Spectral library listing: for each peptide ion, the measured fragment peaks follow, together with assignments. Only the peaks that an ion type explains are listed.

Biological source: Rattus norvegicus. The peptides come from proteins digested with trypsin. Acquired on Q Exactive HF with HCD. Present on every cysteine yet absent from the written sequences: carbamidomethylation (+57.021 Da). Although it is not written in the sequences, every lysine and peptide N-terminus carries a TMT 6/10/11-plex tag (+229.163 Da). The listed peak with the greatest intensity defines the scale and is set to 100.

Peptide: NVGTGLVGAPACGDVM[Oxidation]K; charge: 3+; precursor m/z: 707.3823
133.043 12 immonium C(cam)
226.119 11 int GAP
230.171 83 whole tag
297.158 11 int GAPA
329.128 17 int PAC
333.087 10 int CGD
344.213 9 b1
376.276 100 y1
443.285 10 b2
459.314 23 y2-CH4SO
477.734 11 y6²⁺
501.176 20 int PACGD
523.313 35 y2
529.780 15 y8-CH4SO²⁺
558.383 12 y3-CH4SO
561.778 55 y8²⁺
601.345 8 b4
622.384 18 y3
658.375 66 b5
673.405 8 y4-CH4SO
730.433 21 y5-CH4SO
737.415 9 y4
743.467 11 a6
771.457 85 b6
777.409 12 y5-NH3
794.434 23 y5
870.530 28 b7
890.468 18 y6-CH4SO
927.548 47 b8
954.457 20 y6
970.592 13 a9
998.587 60 b9
1025.491 8 y7
1058.553 36 y8-CH4SO
1122.551 33 y8
Reliability: firm

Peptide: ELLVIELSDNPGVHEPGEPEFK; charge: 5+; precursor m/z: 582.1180
102.055 24 immonium E
120.081 77 immonium F
230.170 34 whole tag
284.125 9 int EPG
359.213 6 b1
366.218 11 y4-H2O²⁺
375.224 38 y4²⁺
376.276 58 y1
472.297 23 b2
520.248 14 int PGVHE
523.345 83 y2
585.383 63 b3
652.388 17 y3
684.451 100 b4
749.437 23 y4
776.400 8 y12²⁺
797.537 26 b5
926.571 21 b6
1032.553 13 y7
Reliability: firm